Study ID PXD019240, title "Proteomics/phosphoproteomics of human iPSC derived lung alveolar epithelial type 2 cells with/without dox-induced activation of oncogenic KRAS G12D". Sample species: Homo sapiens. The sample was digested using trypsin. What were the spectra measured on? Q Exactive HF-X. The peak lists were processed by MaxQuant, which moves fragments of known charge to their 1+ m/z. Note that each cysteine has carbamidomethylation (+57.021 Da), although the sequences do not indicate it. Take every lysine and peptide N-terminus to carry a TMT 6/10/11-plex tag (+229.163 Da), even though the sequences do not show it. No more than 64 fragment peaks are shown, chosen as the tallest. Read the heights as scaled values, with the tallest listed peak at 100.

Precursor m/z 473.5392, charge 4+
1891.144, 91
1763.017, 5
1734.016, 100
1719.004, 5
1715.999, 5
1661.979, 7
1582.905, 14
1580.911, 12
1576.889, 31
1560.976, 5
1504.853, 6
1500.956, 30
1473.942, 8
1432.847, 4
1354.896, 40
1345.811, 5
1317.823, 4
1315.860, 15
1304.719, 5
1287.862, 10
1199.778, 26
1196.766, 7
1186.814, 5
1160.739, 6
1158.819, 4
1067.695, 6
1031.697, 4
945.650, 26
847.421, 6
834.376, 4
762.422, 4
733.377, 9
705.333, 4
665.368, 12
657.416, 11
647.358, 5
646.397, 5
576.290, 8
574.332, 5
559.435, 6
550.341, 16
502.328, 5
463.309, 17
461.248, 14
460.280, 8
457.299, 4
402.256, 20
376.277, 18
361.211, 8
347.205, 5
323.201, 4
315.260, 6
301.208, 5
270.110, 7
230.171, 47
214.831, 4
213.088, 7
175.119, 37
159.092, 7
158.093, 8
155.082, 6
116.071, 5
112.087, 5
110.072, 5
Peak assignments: 112.087 = Imm-R-NH3, 158.093 = y1-NH3, 159.092 = Imm-W, 175.119 = y1, 230.171 = cleaved tag, 559.435 = a1, 576.290 = y4, 705.333 = y5, 834.376 = y6, 1158.819 = a4, 1186.814 = b4, 1287.862 = a5, 1304.719 = y8, 1315.860 = b5, 1891.144 = prec
Hits:
1. KLKEEWSQR | 90%
Modified residues: only the fixed ones | Chemical formula: C77[13C]12H146N19[15N]3O22 | Theoretical neutral mass: 1890.1296 Da | Precursor error: -1.0 ppm | Backbone bonds with an ion: 5 of 8 | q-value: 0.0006 | From protein: Golgin subfamily A member 1 (GOLGA1, Q92805) | Residues: 467-475 | Taxon: Homo sapiens